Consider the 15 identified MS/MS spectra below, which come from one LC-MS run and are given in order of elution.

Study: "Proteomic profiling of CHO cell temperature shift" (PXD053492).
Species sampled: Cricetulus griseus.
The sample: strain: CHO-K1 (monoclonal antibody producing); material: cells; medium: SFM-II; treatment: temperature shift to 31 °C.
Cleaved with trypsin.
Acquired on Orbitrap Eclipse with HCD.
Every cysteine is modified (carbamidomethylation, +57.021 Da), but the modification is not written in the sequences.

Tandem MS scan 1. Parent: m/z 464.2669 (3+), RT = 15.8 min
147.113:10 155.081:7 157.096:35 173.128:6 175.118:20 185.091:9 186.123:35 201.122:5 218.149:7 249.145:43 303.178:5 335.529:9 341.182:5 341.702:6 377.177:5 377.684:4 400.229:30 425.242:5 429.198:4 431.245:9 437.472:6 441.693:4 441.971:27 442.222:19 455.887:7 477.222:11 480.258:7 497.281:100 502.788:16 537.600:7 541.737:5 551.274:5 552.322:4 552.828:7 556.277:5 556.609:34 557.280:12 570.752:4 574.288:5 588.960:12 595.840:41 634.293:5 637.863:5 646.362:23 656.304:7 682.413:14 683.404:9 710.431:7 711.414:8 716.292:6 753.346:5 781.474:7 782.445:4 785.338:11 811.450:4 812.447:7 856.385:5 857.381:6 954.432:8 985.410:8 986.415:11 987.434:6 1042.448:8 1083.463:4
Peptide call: VTSVHRPPAATVR, 99%
Fragment ions:
ion	m/z
a2	173.128
y1	175.118
b2	201.122
y12 3+	431.245
y9 2+	502.788
y10 2+	552.322
y11 2+	595.840
y12 2+	646.362
y7	711.414

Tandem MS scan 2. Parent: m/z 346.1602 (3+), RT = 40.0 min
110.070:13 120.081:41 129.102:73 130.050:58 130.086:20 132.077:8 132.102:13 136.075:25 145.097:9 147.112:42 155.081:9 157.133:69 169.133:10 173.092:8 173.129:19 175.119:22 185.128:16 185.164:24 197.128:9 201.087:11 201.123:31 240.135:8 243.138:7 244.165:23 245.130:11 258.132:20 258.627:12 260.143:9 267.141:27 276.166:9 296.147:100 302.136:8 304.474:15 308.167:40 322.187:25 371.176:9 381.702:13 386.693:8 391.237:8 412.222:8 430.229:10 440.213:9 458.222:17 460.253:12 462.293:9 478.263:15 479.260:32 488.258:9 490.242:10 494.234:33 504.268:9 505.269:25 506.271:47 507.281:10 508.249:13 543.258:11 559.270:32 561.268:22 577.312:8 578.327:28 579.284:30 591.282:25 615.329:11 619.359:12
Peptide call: NCFSHLMK, 85%; alternatively anything else, 15%
Fragment ions:
ion	m/z
immonium H	110.070
immonium F	120.081
y1-H2O	129.102
y1-NH3	130.086
y1	147.112
y2-H2O	260.143
y5 2+	308.167
y6 2+	381.702
y3	391.237
y5	615.329

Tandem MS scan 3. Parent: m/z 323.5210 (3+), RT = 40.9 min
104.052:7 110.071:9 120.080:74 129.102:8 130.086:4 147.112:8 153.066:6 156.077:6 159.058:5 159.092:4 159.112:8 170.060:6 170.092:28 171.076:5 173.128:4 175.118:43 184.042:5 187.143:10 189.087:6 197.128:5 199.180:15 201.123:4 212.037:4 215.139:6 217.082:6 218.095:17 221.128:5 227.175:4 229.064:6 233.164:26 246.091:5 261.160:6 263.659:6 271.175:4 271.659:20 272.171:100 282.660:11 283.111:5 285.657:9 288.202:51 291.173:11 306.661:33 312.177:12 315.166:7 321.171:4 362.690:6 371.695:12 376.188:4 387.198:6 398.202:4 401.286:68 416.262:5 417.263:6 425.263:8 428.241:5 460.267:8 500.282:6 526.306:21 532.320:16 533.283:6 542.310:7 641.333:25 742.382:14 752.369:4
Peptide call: ILTDTLHR, 99%
Fragment ions:
ion	m/z
immonium H	110.071
y1	175.118
a2	199.180
b2	227.175
y4 2+	263.659
y2	312.177
y5 2+	321.171
y6-H2O 2+	362.690
y6 2+	371.695
y3	425.263
y7 2+	428.241
y4	526.306
y5	641.333
y6	742.382

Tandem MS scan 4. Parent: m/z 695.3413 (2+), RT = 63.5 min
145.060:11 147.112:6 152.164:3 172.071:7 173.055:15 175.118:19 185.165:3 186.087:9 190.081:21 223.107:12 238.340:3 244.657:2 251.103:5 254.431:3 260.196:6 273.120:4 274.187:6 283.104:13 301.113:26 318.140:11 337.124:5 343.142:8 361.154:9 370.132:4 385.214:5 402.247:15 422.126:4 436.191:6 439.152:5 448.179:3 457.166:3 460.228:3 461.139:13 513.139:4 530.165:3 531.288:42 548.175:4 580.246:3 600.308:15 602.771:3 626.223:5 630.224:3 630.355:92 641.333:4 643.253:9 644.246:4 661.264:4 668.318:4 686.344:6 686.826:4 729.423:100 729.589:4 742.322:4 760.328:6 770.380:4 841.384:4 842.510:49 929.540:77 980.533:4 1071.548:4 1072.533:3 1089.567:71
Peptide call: DGQCSLVVEQVR, 99%
Fragment ions:
ion	m/z
a2	145.060
b2	173.055
y1	175.118
internal-GQ	186.087
a3	273.120
y2	274.187
b3-H2O	283.104
b3	301.113
internal-CSL-H2O	343.142
internal-CSL	361.154
y3-NH3	385.214
y3	402.247
b4	461.139
b5-H2O	530.165
y4	531.288
b5	548.175
y10-H2O 2+	600.308
y5	630.355
b6-H2O	643.253
b6	661.264
p-NH3 2+	686.826
y6	729.423
b7-H2O	742.322
b7	760.328
b8-H2O	841.384
y7	842.510
y8	929.540
y9	1089.567

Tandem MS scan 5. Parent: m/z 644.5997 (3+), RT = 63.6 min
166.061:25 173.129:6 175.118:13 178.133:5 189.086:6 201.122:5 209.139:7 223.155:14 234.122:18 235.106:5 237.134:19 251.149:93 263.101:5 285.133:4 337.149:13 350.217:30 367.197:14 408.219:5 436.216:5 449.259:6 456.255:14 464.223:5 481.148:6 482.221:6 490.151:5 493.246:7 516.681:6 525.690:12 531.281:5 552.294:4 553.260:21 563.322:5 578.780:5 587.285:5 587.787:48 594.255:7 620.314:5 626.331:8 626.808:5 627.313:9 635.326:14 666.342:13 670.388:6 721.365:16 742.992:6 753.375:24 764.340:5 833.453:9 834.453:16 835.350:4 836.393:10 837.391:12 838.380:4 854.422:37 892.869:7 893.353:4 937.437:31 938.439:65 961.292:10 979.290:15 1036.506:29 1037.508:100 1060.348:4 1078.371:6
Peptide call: FDGCHCDSVTSLADGYK, 99%
Fragment ions:
ion	m/z
a2	235.106
b2	263.101
y3	367.197
y4-H2O	464.223
b8-H2O 2+	481.148
y4	482.221
b8 2+	490.151
y5	553.260
y6	666.342
y7	753.375
y15 2+	835.350
y8-NH3	837.391
y8	854.422
y16 2+	892.869
b16 2+	893.353
b8-H2O	961.292
b8	979.290
b9-H2O	1060.348
b9	1078.371

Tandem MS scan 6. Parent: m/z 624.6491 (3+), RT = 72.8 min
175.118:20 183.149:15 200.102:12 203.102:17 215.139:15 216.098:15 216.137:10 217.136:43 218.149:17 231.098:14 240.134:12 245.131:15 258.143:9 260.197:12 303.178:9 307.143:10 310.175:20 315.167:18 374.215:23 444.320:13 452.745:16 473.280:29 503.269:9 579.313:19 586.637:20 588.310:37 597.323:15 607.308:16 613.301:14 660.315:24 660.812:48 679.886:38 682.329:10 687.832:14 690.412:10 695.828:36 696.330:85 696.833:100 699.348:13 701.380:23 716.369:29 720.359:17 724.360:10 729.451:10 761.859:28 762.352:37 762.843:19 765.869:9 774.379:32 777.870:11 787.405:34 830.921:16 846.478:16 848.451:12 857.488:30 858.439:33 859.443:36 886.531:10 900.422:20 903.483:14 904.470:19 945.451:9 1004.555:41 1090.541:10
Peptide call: NPLCEEDKAEEIIIAK, 90%
Fragment ions:
ion	m/z
y2	218.149
y4	444.320
y15 3+	586.637
b13-H2O 2+	762.352
b13-NH3 2+	762.843
y13-NH3 2+	765.869
y13 2+	774.379
y14 2+	830.921
y8	886.531

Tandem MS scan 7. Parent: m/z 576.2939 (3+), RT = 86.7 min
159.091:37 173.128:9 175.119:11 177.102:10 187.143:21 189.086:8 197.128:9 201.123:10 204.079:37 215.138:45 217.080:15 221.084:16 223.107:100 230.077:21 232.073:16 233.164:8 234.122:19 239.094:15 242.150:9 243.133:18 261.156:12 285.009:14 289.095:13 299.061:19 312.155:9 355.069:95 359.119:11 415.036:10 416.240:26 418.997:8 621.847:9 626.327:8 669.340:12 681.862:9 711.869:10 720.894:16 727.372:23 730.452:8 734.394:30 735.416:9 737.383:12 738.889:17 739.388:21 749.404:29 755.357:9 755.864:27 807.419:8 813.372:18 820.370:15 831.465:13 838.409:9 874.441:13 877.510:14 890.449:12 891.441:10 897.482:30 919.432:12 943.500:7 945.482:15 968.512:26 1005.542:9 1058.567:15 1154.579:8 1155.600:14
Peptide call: SYNDELQFLDKINK, 90%
Fragment ions:
ion	m/z
a2	223.107
y2	261.156
y11 2+	681.862
y6	730.452
y12 2+	738.889
y12 2+ isotope	739.388
y7	877.510
Apparently also in the isolation window: LEDTLWAGLTDQHVK, 3+, precursor 575.96. Ions: b2 243.133, y5 626.327, y6 727.372, y8 897.482, y9 968.512

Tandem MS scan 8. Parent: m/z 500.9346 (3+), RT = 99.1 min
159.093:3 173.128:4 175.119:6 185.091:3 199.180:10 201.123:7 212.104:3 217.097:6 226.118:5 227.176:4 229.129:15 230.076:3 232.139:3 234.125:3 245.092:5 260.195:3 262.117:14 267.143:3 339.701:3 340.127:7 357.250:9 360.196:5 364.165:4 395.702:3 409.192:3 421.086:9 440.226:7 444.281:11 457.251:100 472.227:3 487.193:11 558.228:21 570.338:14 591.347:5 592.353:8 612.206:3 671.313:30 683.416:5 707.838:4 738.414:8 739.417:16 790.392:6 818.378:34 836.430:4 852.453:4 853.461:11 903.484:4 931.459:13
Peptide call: DSHFAIFIIPQGR, 99%
Fragment ions:
ion	m/z
y1	175.119
internal-II-CO	199.180
internal-PQ	226.118
internal-II	227.176
y4 2+	229.129
y2	232.139
b3	340.127
y3	360.196
y4-NH3	440.226
y4	457.251
b4	487.193
b5	558.228
y5	570.338
b6	671.313
y6	683.416
b7	818.378
b8	931.459

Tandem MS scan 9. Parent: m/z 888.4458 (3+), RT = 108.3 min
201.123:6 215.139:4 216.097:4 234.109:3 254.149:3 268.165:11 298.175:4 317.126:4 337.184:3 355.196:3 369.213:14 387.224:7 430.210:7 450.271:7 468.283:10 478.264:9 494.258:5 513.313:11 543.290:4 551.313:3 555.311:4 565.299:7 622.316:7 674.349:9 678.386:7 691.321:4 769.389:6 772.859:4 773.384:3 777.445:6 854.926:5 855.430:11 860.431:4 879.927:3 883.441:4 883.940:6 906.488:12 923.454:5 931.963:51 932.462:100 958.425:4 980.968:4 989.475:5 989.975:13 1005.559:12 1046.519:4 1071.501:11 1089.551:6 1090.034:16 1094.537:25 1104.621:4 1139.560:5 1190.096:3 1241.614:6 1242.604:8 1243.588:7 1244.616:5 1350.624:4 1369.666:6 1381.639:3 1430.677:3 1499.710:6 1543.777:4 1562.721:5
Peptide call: ATLTVSLDPGPLEQFPHSMEPQLR, 90%
Fragment ions:
ion	m/z
b3-H2O	268.165
b4-H2O	369.213
b4	387.224
b5-H2O	468.283
internal-PGPLE	494.258
y4	513.313
b6-H2O	555.311
internal-PGPLEQ	622.316
y14 2+	854.926
y7	860.431
y15 2+	883.441
y15 2+ isotope	883.940
y16-NH3 2+	923.454
y16 2+	931.963
y16 2+ isotope	932.462
y17-NH3 2+	980.968
y17 2+	989.475
y9	1094.537
y10	1241.614
y11	1369.666

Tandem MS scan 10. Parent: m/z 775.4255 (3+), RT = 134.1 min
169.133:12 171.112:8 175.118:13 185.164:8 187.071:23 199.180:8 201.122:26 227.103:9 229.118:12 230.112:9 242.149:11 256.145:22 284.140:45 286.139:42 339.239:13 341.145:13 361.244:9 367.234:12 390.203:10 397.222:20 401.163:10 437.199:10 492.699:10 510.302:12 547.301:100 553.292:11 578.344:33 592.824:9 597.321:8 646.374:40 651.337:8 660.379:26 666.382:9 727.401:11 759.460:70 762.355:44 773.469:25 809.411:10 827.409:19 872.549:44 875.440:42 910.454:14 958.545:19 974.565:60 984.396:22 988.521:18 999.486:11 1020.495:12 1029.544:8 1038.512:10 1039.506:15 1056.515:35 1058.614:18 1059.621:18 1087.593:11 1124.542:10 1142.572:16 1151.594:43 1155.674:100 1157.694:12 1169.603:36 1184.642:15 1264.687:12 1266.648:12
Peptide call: LGPVTETETQLPWILVGETLK, 99%
Fragment ions:
ion	m/z
b2	171.112
internal-GE	187.071
internal-VT	201.122
internal-TQ	230.112
internal-QL	242.149
internal-PW-CO	256.145
internal-PW	284.140
a4	339.239
y3	361.244
b4	367.234
internal-LPW	397.222
internal-LPWI	510.302
y5	547.301
y10 2+	578.344
b6	597.321
y6	646.374
y7	759.460
b8-H2O	809.411
b8	827.409
y8	872.549
b9-H2O	910.454
b10-H2O	1038.512
b10-NH3	1039.506
b10	1056.515
y9	1058.614
y9 isotope	1059.621
b11-H2O	1151.594
y10	1155.674
b11	1169.603
b12	1266.648
Apparently also in the isolation window: DGLDYILGALECGR, 2+, precursor 776.37. Ions: y1 175.118, b3 286.139, b4 401.163, y7 762.355, y8 875.440, y9 988.521

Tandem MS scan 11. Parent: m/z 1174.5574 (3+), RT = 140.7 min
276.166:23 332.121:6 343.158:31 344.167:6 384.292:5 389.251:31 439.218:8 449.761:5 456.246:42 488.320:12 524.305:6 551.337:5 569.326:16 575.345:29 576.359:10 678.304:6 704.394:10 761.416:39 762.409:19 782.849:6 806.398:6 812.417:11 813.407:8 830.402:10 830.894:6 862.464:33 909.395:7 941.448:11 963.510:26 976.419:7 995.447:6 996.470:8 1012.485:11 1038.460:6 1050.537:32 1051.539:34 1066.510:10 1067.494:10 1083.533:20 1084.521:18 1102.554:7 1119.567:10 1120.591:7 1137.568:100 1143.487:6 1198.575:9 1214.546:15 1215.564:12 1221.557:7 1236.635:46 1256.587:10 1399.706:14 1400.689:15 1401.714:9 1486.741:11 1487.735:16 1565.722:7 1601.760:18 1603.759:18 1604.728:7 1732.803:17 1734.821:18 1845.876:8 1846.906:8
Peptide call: NVELINEEAAMFDSLLMDSYVSSTTGESVITR, 99%
Fragment ions:
ion	m/z
y2	276.166
b3	343.158
y3	389.251
b4-NH3	439.218
b4	456.246
y4	488.320
b5	569.326
y5	575.345
y6	704.394
y7	761.416
b7	812.417
y8	862.464
b8	941.448
y9	963.510
b9	1012.485
y10	1050.537
y10 isotope	1051.539
b10-NH3	1066.510
b10	1083.533
y11-H2O	1119.567
y11	1137.568
y12	1236.635
y13	1399.706
y14	1486.741
y14 isotope	1487.735
y15	1601.760
y16	1732.803
y17	1845.876

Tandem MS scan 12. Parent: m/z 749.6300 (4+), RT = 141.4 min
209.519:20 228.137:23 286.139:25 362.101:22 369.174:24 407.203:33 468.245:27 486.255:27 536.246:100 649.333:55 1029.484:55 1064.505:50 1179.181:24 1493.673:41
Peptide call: GLDTVVGLLADVVLHPCLTDEEIEMTR, 90%
Fragment ions:
ion	m/z
b3	286.139
b4-H2O	369.174
y3	407.203
b5-H2O	468.245
b5	486.255
y4	536.246
y5	649.333
y18 2+	1064.505
y12	1493.673

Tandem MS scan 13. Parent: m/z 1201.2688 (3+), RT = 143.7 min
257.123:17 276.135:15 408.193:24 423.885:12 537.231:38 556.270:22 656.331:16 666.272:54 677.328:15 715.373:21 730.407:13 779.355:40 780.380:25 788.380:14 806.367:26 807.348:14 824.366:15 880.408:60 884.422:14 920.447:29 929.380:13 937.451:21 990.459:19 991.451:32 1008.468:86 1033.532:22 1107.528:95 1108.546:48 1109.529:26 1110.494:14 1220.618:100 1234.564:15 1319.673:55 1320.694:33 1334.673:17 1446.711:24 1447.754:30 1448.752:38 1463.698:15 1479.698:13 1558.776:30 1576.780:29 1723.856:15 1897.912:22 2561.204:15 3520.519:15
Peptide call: LSSANTSYLLGNLEEISSFQQVLVQTLEECTK, 90%
Fragment ions:
ion	m/z
internal-QQ	257.123
internal-FQ	276.135
y3	408.193
y4	537.231
b6-H2O	556.270
y5	666.272
y12-H2O 2+	715.373
y6	779.355
b8-H2O	806.367
b8-NH3	807.348
b8	824.366
y7	880.408
b9-NH3	920.447
b9	937.451
y8-H2O	990.459
y8-NH3	991.451
y8	1008.468
b10-NH3	1033.532
y9	1107.528
y10	1220.618
y11	1319.673
b13	1334.673
b14-NH3	1446.711
y12	1447.754
y12 isotope	1448.752
y13-NH3	1558.776

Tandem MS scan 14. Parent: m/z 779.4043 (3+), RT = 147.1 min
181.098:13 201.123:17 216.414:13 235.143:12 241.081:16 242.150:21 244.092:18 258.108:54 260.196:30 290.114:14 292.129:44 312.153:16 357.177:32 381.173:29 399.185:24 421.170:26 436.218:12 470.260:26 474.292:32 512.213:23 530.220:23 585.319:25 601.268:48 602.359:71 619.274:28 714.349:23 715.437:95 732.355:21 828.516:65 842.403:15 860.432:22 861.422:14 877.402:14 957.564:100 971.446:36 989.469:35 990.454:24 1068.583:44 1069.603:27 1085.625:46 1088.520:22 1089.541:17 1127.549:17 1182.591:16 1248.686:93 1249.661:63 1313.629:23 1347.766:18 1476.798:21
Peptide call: ESLSMAIQEVYQELIQDVLK, 99%
Fragment ions:
ion	m/z
internal-SL	201.123
internal-IQ	242.150
internal-QD	244.092
internal-QE	258.108
y2	260.196
internal-YQ	292.129
b3-H2O	312.153
internal-QEV	357.177
b4-H2O	399.185
internal-YQE	421.170
internal-IQEV	470.260
y4	474.292
b5-H2O	530.220
y5-NH3	585.319
b6-H2O	601.268
y5	602.359
b6	619.274
b7-H2O	714.349
y6	715.437
b7	732.355
y7	828.516
b8-H2O	842.403
b8	860.432
y8	957.564
b9-H2O	971.446
b9	989.469
y9-NH3	1068.583
y9	1085.625
b10	1088.520
y10	1248.686
y11	1347.766
y12	1476.798

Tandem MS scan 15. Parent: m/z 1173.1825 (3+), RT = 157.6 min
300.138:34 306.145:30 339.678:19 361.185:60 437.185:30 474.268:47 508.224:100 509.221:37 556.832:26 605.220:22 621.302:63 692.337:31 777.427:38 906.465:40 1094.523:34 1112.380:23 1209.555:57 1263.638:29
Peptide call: [Gln->pyro-Glu]-QPPMALAEAEQLMEEWNEDLDGMEGFVLEGR, 90%
Fragment ions:
ion	m/z
internal-PMA	300.138
b3	306.145
y3	361.185
b4	437.185
y4	474.268
b5	508.224
b6	621.302
b7	692.337
y7	777.427
y8	906.465
y10	1094.523
y11	1209.555